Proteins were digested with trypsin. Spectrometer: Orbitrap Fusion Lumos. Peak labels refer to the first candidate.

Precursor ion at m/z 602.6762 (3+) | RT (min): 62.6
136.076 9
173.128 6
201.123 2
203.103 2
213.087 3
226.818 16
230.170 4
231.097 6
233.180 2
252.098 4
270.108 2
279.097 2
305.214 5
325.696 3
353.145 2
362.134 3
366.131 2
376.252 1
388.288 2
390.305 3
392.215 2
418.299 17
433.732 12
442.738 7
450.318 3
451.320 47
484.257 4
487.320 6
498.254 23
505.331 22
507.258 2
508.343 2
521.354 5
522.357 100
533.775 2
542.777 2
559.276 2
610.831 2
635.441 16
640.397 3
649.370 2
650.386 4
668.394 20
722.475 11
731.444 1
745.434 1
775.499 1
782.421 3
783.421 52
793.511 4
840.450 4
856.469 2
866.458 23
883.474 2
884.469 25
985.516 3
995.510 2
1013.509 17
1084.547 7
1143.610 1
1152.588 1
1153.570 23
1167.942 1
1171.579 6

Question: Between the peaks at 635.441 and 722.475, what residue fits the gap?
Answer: They sit 87.034 apart, and that matches serine (S) (residue mass 87.032).

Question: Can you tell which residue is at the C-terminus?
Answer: Lysine, i.e. K.

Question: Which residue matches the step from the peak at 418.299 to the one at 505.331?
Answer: The gap comes to 87.032. The residue that fits is serine (S), residue mass 87.032.

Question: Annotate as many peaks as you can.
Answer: 136.076 -> Imm-Y, 173.128 -> SI-28 internal, 201.123 -> SI internal, 203.103 -> TE-28 internal, 213.087 -> TE-18 internal, 231.097 -> TE internal, 279.097 -> YD internal, 305.214 -> whole tag, 366.131 -> SYD internal, 390.305 -> a1, 418.299 -> b1, 451.320 -> y1, 487.320 -> b2-18, 505.331 -> b2, 522.357 -> y2, 635.441 -> y3, 640.397 -> a3, 650.386 -> b3-18, 668.394 -> b3, 722.475 -> y4, 775.499 -> y5-18, 783.421 -> b4, 793.511 -> y5, 856.469 -> a5, 866.458 -> b5-18, 884.469 -> b5, 985.516 -> a6, 1013.509 -> b6, 1084.547 -> b7, 1153.570 -> b8-18, 1171.579 -> b8

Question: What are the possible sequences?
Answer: (+304.21)-LSYDTEASIAK(+304.21), 99%

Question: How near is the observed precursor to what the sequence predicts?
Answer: Theoretical m/z = 602.6762, thus error = 0.0 ppm.

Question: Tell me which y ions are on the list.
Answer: y1, y2, y3, y4 and y5.